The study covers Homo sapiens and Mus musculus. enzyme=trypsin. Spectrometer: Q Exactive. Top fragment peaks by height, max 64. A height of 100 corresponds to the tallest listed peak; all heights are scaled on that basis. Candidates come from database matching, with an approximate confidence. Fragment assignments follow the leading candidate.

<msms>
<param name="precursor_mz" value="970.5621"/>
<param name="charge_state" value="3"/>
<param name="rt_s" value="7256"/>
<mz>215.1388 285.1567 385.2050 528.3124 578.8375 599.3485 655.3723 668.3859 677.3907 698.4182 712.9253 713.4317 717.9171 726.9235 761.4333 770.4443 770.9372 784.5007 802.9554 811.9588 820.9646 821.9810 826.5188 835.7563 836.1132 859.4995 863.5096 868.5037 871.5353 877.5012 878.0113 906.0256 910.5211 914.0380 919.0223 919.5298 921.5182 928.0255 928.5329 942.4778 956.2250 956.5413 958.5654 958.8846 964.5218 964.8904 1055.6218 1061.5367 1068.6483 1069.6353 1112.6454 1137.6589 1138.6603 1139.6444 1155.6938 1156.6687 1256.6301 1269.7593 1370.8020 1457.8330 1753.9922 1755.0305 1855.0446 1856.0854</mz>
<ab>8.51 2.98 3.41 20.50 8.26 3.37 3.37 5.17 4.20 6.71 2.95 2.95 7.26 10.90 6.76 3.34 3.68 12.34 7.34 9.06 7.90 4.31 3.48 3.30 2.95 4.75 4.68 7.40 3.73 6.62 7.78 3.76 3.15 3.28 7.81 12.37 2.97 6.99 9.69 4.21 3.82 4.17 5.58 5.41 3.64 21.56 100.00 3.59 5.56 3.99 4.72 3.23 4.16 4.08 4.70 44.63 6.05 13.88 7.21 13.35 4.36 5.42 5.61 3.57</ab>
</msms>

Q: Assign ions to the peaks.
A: 215.1388 b2+; 385.2050 internal-SPTV; 528.3124 y10++; 578.8375 y11++; 599.3485 b5+; 668.3859 b12-H2O++; 677.3907 b12++; 698.4182 b6+; 717.9171 b13-H2O++; 726.9235 b13++; 761.4333 b14-H2O++; 770.4443 b14++; 784.5007 y7+; 811.9588 b15-H2O++; 820.9646 b15++; 826.5188 b7+; 868.5037 b16-H2O++; 871.5353 y8+; 877.5012 b16++; 878.0113 y17++; 919.0223 b17-H2O++; 919.5298 b17-NH3++; 921.5182 y18++; 928.0255 b17++; 928.5329 b17++ M+1; 958.5654 y9+; 964.8904 precursor-NH3+++; 1055.6218 y10+; 1068.6483 b9+; 1137.6589 b10-H2O+; 1138.6603 b10-NH3+; 1139.6444 y11-NH3+; 1156.6687 y11+; 1269.7593 y12+; 1370.8020 y13+; 1457.8330 y14+; 1753.9922 b16+; 1855.0446 b17+

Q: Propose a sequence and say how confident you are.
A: TLLDRVKLESPTVSTLTPSSPGKLLTR, firm, 99%

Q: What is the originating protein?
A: Pyrroline-5-carboxylate reductase 2 (PYCR2, Q96C36, Homo sapiens), residues 285 to 311.

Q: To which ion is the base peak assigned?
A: Peak at m/z 1055.6218, assigned y10+: the last 10 residues (PSSPGKLLTR), charge 1+.